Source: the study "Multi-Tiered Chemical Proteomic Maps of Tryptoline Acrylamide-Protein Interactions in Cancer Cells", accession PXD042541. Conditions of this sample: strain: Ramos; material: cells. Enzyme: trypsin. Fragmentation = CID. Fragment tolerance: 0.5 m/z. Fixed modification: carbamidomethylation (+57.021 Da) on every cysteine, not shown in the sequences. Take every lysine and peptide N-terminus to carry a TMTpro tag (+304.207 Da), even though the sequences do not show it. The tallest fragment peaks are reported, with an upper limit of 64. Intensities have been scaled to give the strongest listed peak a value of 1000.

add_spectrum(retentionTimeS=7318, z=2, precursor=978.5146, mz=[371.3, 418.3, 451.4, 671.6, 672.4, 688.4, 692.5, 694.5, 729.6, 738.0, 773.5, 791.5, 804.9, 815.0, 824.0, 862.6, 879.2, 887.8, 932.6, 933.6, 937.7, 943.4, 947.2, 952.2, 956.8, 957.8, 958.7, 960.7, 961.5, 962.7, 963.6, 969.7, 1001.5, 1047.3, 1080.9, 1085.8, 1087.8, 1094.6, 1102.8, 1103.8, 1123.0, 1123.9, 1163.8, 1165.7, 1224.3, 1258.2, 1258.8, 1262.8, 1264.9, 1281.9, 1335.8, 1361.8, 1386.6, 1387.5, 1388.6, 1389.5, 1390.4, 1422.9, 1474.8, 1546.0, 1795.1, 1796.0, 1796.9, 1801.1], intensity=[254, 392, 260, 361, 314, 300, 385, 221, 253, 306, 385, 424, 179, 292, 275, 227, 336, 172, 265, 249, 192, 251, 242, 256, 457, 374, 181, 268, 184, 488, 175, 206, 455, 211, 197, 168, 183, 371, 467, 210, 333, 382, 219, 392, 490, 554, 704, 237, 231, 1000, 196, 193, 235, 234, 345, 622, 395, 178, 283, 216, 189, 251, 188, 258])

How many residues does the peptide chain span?
14 amino acid residues.

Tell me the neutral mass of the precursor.
The value is 1955.015 Da, the product of (m/z − 1.00728) and 2.

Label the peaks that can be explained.
694.5 (y(5)) | 1094.6 (y(8) +DWV) | 1165.7 (y(9) +A) | 1264.9 (y(10) +V) | 1335.8 (y(11) +A) | 1422.9 (y(12) +S) | 692.5 (b(4)) | 791.5 (b(5) +V) | 862.6 (b(6) +A) | 1163.8 (b(8) +DW) | 1262.8 (b(9) +V) | 773.5 (b(5)-H2O) | 960.7 (b(7)-NH3) | 969.7 (precursor-H2O++) | 961.5 (b(7)-NH3 iso1)

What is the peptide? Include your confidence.
TQSAVADWVYNELR (prob. 0.99)

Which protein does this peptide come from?
Toll-like receptor 9 (TLR9, Q9NR96), residues 879 to 892.

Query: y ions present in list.
y5, y8, y9, y10, y11 and y12.

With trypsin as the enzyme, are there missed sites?
No.

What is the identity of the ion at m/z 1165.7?
m/z 1165.7 represents y(9), namely the last 9 residues (ADWVYNELR), charge 1+.